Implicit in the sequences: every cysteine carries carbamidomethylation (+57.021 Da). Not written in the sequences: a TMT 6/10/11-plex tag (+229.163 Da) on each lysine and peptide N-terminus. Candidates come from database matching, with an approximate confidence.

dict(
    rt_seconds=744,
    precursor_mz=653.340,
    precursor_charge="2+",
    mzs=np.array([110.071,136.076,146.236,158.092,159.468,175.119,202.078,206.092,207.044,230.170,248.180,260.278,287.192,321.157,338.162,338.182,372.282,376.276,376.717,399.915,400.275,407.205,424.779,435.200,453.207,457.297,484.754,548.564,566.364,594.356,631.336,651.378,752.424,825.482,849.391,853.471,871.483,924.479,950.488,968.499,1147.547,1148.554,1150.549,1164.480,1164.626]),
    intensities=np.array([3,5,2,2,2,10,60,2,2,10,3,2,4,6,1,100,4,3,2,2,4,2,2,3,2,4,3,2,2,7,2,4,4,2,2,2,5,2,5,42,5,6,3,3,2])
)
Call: GIGHGTTN(deam)YR, 0.99
Modified residues: deamidation on N8
Chemical formula: C53[13C]4H89N16[15N]O18
Monoisotopic mass: 1304.6676 Da
Share of listed intensity explained: 68%
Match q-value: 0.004
Neutral mass: 1304.665 Da
Residues whose order the peaks leave open: none
Ion assignments:
110.071: imm. H
136.076: imm. Y
158.092: y1-NH3
175.119: y1
230.170: cleaved tag
287.192: b1
321.157: y2-NH3
338.182: y2
372.282: a2
376.717: b6²⁺
400.275: b2
435.200: y3-H2O
453.207: y3
457.297: b3
484.754: b8²⁺
566.364: a4
594.356: b4
651.378: b5
752.424: b6
825.482: a7
849.391: y7
853.471: b7
950.488: b8-H2O
968.499: b8

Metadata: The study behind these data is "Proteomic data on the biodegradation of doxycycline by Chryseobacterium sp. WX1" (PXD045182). The origin of the sample is Chryseobacterium sp. P567. Sample conditions: strain: WX1; material: cells; time: 24 h; medium: doxycycline degradation medium. The enzyme used for digestion was trypsin. How were the spectra acquired? On Orbitrap Exploris 480, using HCD.